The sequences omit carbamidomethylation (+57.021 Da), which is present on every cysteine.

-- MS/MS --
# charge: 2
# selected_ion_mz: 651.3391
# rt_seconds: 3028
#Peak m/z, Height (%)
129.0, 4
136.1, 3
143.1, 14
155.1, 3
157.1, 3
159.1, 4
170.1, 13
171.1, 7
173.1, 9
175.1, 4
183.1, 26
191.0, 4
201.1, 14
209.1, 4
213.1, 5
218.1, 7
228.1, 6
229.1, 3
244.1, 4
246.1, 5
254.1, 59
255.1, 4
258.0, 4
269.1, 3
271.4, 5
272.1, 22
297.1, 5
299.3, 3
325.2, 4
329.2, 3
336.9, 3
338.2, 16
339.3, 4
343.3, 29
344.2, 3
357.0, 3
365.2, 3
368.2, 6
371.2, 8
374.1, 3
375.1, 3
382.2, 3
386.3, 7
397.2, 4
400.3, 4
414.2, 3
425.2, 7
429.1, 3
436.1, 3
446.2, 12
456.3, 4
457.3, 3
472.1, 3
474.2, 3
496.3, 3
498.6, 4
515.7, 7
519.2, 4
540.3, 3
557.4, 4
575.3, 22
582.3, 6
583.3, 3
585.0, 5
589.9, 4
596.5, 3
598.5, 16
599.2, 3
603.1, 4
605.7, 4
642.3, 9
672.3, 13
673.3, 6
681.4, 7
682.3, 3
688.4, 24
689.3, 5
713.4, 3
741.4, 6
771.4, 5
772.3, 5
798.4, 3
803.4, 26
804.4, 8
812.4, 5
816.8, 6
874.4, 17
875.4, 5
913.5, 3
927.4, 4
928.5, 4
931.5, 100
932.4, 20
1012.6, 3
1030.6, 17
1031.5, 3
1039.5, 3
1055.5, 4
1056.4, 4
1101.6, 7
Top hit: LSAVGADIERVGD - firm
Modified residues: none
Error: +1.0 ppm
Bonds covered: 9 of 12
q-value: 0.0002
Protein match: UDP-N-acetylglucosamine 1-carboxyvinyltransferase (murA, A0A7Y7QUU0)
Observed mass: 1300.664 Da
Order not shown by the fragments: L1-S2, R10-V11, G12-D13
Peak identities:
* 173.1 = a(2) or y(2)-H2O
* 183.1 = b(2)-H2O
* 191.0 = y(2)
* 201.1 = b(2)
* 244.1 = a(3)
* 254.1 = b(3)-H2O
* 272.1 = b(3)
* 343.3 = a(4)
* 371.2 = b(4)
* 400.3 = a(5)
* 446.2 = y(4)
* 575.3 = y(5)
* 642.3 = parent-H2O^2+
* 688.4 = y(6)
* 689.3 = y(6) 13C
* 803.4 = y(7)
* 804.4 = y(7) 13C
* 874.4 = y(8)
* 875.4 = y(8) 13C
* 913.5 = y(9)-H2O
* 931.5 = y(9)
* 932.4 = y(9) 13C
* 1030.6 = y(10)
* 1031.5 = y(10) 13C
* 1101.6 = y(11)

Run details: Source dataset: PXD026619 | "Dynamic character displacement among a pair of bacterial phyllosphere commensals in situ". Organisms in this study: Rhizobium sp. Leaf68 and Sphingomonas sp. Leaf257. Two leaf commensal bacteria, Sphingomonas Leaf257 and Rhizobium Leaf68, were recovered from Arabidopsis phyllosphere after mono- or co-colonization and their proteomes compared. Growth on agar served as a reference to in planta conditions. The aim was to test whether co-occurrence shifts proteome allocation. Protease for the digest: trypsin. The mass spectrometer used was Orbitrap Fusion, with HCD as the fragmentation method. The fragment scans are low resolution (about ±0.5 m/z).